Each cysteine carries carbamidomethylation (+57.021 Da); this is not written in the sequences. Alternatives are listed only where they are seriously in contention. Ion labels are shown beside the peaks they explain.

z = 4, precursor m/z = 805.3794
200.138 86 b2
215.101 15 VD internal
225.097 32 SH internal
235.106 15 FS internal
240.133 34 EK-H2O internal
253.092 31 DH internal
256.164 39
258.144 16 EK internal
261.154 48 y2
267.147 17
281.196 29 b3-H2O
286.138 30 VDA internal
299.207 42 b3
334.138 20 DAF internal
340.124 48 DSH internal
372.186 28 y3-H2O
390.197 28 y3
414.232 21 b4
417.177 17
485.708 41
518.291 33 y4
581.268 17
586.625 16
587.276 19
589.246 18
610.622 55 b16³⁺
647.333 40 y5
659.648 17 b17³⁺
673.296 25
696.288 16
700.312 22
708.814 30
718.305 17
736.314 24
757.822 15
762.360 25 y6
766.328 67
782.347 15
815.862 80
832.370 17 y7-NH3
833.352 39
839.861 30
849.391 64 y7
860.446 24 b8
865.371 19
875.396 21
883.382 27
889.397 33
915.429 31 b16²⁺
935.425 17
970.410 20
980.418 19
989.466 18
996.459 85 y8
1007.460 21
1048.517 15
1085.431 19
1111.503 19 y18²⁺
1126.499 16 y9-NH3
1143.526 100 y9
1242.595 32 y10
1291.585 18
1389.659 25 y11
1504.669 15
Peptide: AKVDAFIDHHLQDSHDFVFFSDEKENK
Estimated confidence: firm
Other candidates: -
Modified residues: none; Monoisotopic mass: 3217.5105 Da; Error: -6.8 ppm; Share of listed intensity explained: 57%; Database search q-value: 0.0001; Organism: Flavobacterium johnsoniae

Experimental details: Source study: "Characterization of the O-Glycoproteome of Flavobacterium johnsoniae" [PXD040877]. Material from Flavobacterium johnsoniae UW101 was analysed. Sample details: strain: UW101; material: soluble fraction; extract: SDS-PAGE gel bands, trypsin digest. Digestion of the proteins employed trypsin. Spectra from Orbitrap Fusion Lumos.